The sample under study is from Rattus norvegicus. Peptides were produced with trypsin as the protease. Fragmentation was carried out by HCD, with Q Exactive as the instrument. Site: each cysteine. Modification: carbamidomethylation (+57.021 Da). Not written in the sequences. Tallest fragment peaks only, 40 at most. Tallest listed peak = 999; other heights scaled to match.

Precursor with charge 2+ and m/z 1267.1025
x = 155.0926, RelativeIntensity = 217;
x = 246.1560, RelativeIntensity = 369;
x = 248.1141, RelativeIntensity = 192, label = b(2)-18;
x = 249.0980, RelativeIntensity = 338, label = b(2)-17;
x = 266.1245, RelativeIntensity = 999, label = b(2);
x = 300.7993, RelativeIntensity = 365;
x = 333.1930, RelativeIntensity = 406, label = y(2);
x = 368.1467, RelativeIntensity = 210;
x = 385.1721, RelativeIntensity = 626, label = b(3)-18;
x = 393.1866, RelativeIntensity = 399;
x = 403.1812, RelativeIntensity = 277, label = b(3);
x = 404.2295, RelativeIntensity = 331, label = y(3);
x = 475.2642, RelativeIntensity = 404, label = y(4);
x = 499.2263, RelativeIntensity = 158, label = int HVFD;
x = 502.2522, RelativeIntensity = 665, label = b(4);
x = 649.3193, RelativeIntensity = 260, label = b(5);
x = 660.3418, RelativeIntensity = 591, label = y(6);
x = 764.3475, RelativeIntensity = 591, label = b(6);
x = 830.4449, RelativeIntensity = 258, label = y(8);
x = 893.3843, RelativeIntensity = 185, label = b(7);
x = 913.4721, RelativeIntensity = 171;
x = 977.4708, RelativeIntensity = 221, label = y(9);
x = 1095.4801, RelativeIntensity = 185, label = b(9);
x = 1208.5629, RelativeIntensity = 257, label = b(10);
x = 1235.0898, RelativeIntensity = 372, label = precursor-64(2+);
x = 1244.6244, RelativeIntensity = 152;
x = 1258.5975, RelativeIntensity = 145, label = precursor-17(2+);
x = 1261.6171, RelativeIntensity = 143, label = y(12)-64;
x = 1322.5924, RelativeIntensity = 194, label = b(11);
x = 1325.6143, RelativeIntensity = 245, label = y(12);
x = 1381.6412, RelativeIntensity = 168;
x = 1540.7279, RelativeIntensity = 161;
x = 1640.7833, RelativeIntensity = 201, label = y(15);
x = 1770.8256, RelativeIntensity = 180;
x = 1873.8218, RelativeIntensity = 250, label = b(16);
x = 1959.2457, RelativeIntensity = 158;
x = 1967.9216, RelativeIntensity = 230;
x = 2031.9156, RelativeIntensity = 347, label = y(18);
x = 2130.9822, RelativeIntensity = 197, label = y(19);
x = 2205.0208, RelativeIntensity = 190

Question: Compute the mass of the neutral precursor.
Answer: Result 2532.190 Da; calc: (m/z − 1.00728) × 2.

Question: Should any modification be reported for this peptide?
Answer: Yes. Modification list: oxidation on M14.

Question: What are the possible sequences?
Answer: {"HQHVFDETTLNSFM[Oxidation]GLGQAAWK": "99%"}

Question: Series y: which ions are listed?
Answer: y2, y3, y4, y6, y8, y9, y12, y15, y18 and y19.

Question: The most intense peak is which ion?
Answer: You are looking at b(2) at m/z 266.1245, which corresponds to the first 2 residues (HQ), charge 1+.